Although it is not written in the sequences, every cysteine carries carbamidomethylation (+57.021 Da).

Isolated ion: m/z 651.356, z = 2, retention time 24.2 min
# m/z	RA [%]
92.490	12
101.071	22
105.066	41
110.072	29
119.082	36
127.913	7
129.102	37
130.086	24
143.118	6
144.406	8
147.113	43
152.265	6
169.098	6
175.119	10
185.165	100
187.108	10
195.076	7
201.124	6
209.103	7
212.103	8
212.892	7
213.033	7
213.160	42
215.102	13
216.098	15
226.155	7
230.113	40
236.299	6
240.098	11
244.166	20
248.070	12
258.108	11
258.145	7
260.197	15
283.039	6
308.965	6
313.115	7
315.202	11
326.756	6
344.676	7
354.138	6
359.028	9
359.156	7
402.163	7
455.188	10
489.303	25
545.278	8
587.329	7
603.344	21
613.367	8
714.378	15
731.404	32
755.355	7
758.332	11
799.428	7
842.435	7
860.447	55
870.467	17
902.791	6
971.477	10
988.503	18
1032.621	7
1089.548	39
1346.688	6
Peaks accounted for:
| m/z | ion |
|---|---|
| 147.113 | y1 |
| 260.197 | y2 |
| 489.303 | y4 |
| 603.344 | y5 |
| 731.404 | y6 |
| 860.447 | y7 |
| 988.503 | y8 |
| 1089.548 | y9 |
| 545.278 | y9^2+ |
| 213.160 | b2 |
| 129.102 | y1-18 |
| 130.086 | y1-17 |
| 714.378 | y6-17 |
| 842.435 | y7-18 |
| 971.477 | y8-17 |
| 185.165 | a2 |
| 201.124 | int VT |
| 212.103 | int TQ-18 |
| 216.098 | int NT |
| 230.113 | int TQ |
| 240.098 | int QE-18 |
| 258.108 | int QE |
| 359.156 | int TQE |
| 101.071 | imm Q |
Proposed peptides:
#1 LVTQEQNTQIK (high, 99%)
Monoisotopic mass: 1300.6987 Da
Cleavages seen: 8 of 10
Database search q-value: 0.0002
Protein match: Vitellogenin domain-containing protein (pum2, A0A671WBH0)
Position in protein: 539-549
Species: Sparus aurata
Observed mass: 1300.697 Da
Probable co-eluting peptide: VDSQADAAQVAPK (2+), giving b2 215.102, y2 244.166, y3 315.202, y6 613.367, b8 758.332, y8 799.428, y9 870.467

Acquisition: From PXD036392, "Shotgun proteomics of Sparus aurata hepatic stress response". Taxon: Sparus aurata. Experimental condition: material: liver; trial: hypoxia; time: 48 h. Enzyme used for proteolysis: trypsin. These spectra were measured on Q Exactive.